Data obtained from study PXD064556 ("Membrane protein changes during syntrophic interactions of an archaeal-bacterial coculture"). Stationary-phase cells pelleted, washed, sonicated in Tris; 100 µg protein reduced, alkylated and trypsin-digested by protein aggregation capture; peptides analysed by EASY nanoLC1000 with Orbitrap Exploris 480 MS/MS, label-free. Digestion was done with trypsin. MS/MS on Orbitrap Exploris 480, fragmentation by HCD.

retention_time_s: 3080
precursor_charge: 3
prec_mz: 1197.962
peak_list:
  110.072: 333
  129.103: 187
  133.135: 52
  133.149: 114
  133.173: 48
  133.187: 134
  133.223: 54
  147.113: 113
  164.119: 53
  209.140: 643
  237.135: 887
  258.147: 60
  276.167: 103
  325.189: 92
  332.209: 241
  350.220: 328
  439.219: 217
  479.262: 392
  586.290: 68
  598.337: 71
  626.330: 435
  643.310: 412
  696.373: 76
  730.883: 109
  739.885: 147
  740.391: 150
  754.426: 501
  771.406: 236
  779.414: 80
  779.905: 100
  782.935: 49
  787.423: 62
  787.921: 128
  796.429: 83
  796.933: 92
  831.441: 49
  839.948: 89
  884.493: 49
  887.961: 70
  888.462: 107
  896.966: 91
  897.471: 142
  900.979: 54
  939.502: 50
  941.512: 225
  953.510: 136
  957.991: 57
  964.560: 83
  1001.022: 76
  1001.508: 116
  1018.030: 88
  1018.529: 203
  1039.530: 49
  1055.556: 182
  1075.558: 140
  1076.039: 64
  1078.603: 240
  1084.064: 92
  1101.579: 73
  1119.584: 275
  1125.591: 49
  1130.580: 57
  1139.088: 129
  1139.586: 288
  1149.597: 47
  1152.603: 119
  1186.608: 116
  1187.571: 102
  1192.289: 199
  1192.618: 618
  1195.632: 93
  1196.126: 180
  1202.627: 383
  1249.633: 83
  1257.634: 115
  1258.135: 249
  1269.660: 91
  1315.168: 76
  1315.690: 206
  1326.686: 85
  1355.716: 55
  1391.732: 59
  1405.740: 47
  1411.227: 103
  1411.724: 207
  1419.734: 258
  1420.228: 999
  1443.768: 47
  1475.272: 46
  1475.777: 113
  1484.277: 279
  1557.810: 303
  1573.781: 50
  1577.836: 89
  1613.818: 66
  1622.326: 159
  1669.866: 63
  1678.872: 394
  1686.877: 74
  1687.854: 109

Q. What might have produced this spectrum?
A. {"HVIEFKPLNPSESISNLENQIFNGLKGFYEK": "99%"}

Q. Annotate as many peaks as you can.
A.
* 237.135 = b2
* 209.140 = a2
* 1192.618 = p-17^3+ iso1
* 754.426 = b6
* 626.330 = b5
* 643.310 = y5
* 1678.872 = b15
* 479.262 = b4
* 1202.627 = y10
* 110.072 = H immonium
* 350.220 = b3
* 1557.810 = y13
* 1139.586 = b20^2+ iso1
* 1419.734 = y25^2+
* 1258.135 = y22^2+ iso1
* 332.209 = b3-18
* 1078.603 = b9
* 771.406 = y6
* 941.512 = y8
* 439.219 = y3
* 1411.724 = b25^2+ iso1
* 1018.529 = b18^2+ iso1
* 1192.289 = p-17^3+
* 129.103 = y1-18
* 1055.556 = y9
* 1196.126 = b21^2+ iso1
* 740.391 = b13^2+ iso1
* 739.885 = b13^2+
* 897.471 = b16^2+ iso1
* 953.510 = b17^2+
* 1139.088 = b20^2+
* 787.921 = b14-17^2+
* 1186.608 = b21-18^2+
* 1257.634 = y22^2+
* 147.113 = y1
* 1475.777 = b26^2+ iso1
* 730.883 = b13-18^2+
* 888.462 = b16-17^2+
* 1411.227 = b25^2+
* 1195.632 = b21^2+
* 796.933 = b14^2+ iso1
* 325.189 = internal PLN
* 896.966 = b16^2+
* 839.948 = b15^2+
* 1018.030 = b18^2+
* 964.560 = b8
* 796.429 = b14^2+
* 779.414 = y13^2+
* 696.373 = b12^2+
* 1001.022 = y17^2+
* 598.337 = a5
* 887.961 = b16-18^2+
* 586.290 = y4
* 1669.866 = y29-17^2+
* 787.423 = b14-18^2+
* 258.147 = y2-18
* 1391.732 = b12
* 1130.580 = b20-17^2+
* 831.441 = b15-17^2+
* 884.493 = y7
* 1443.768 = y12
* 1475.272 = b26^2+

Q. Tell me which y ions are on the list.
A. y1, y3, y4, y5, y6, y7, y8, y9, y10, y12, y13, y17, y22 and y25.